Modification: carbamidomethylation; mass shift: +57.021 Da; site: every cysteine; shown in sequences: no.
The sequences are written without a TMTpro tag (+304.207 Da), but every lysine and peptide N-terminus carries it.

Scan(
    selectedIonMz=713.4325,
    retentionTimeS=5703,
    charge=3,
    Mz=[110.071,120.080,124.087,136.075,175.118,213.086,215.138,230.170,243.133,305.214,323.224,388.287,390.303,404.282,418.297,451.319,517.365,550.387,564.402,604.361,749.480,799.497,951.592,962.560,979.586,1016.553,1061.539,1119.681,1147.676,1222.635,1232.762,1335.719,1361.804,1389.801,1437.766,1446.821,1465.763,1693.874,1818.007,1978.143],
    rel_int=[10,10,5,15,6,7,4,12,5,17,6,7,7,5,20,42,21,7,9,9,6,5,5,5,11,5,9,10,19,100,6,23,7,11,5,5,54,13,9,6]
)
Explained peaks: y1 +K at 451.319 | y2 +L at 564.402 | y4 +GQ at 749.480 | b1 +L at 418.297 | b5 at 979.586 | b7 +PA at 1147.676 | b9 +LE at 1389.801 | b10 +G at 1446.821 | b4-NH3 at 799.497 | b5-NH3 at 962.560 | a1 at 390.303 | a5 at 951.592 | a7 at 1119.681 | a9 at 1361.804 | immonium Y at 136.075 | tag ion at 305.214
Assignment: LRELYPALEGQLK - 99%
Chemical formula: C86[13C]14H166N20[15N]4O26
Monoisotopic mass: 2137.2756 Da
Mass error: +0.0 ppm
Intensity explained: 36%
Protein match: UDP-glucose:glycoprotein glucosyltransferase 1 (Uggt1, Q6P5E4)

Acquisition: The analysed material came from Mus musculus. Experimental condition: material: chondrocytes; extract: total protein (unenriched); fraction: 02. The protease used was trypsin. The mass spectrometer was Orbitrap Fusion Lumos.